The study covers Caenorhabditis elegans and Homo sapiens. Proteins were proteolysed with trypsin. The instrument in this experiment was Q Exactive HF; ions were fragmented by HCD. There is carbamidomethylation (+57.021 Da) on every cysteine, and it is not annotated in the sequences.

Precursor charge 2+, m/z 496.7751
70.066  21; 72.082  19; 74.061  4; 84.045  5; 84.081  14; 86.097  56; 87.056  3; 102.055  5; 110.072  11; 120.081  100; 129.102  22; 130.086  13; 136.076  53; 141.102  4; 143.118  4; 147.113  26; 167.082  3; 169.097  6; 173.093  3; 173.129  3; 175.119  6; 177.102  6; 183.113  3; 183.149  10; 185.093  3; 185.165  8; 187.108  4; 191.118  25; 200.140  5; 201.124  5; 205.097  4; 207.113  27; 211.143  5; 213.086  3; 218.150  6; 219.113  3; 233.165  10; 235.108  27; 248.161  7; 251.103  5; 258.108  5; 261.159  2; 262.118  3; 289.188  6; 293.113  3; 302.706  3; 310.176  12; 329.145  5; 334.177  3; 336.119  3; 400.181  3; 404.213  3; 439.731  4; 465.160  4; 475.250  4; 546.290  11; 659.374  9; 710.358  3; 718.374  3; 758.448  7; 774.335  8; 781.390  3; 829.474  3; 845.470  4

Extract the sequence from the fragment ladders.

Precursor m/z = 496.7751, charge = 2+, neutral mass = 991.536 Da.

y ladder (C-terminus first), start = water + proton (19.018):
y1 147.113: +128.095 = K
y2 218.150: +71.037 = A
y3 289.188: +71.038 = A
y4 404.213: +115.025 = D
y5 475.250: +71.037 = A
y6 546.290: +71.040 = A
y7 659.374: +113.084 = L/I
y8 758.448: +99.074 = V
y9 829.474: +71.026 = A
Interval from the last y ion to the full peptide (MH+): 163.07 = Y

Starting from a proton (1.007), the b series reads from the N-terminus:
b2 235.108: +234.101 = maybe A + Y, or F + S, or H + P; order not shown
b3 334.177: +99.069 = V

With a calculated mass of 991.534 Da, YAVLAADAAK is the matched peptide. These steps cannot tell L from I.

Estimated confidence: secure
Peaks accounted for:
72.08: immonium V
84.08: immonium K-NH3
86.10: immonium L/I
129.10: y1-H2O
130.09: y1-NH3
136.08: immonium Y
147.11: y1
200.14: y2-H2O
201.12: y2-NH3
207.11: a2
218.15: y2
235.11: b2
258.11: internal AAD
289.19: y3
329.15: internal AADA
334.18: b3
404.21: y4
475.25: y5
546.29: y6
659.37: y7
758.45: y8
829.47: y9